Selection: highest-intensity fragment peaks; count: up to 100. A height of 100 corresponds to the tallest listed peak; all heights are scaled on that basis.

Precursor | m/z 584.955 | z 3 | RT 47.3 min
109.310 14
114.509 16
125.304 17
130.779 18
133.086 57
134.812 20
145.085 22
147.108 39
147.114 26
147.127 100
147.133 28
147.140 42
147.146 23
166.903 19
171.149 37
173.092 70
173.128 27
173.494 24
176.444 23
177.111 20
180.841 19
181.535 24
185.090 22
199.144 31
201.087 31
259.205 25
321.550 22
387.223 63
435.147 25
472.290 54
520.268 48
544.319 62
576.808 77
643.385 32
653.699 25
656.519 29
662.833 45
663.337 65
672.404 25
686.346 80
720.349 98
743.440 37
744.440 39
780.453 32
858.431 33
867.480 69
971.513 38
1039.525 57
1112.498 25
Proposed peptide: AEIDGDIGDSHVGLQAR
Estimated probability: 0.99
Alternatives: nothing close
Mods: none
Chemical formula: C72H117N23O28
Calculated monoisotopic mass: 1751.8438 Da
Bond coverage: 9 of 16
Measured neutral mass: 1751.843 Da
Order taken from the database: A1-E2, G5-D6, G8-D9, G13-R17
Peaks accounted for: 720.349: y(14)^2+; 576.808: y(11)^2+; 173.092: a(2); 867.480: y(8); 663.337: y(13)^2+ M+1; 544.319: y(5); 1039.525: y(10); 520.268: y(10)^2+; 662.833: y(13)^2+; 643.385: y(6); 780.453: y(7); 201.087: b(2)

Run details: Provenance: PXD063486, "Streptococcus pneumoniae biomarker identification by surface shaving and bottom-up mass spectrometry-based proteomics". The sample was prepared from Streptococcus pneumoniae. Sample details: strain: CCUG 17113; material: intact cells (surface-shaved peptides); medium: Columbia agar with 5% horse blood; time: 18 h (stationary phase); extract: trypsin surface shaving; method: Orbitrap Fusion Lumos, DDA. Cleaved with trypsin.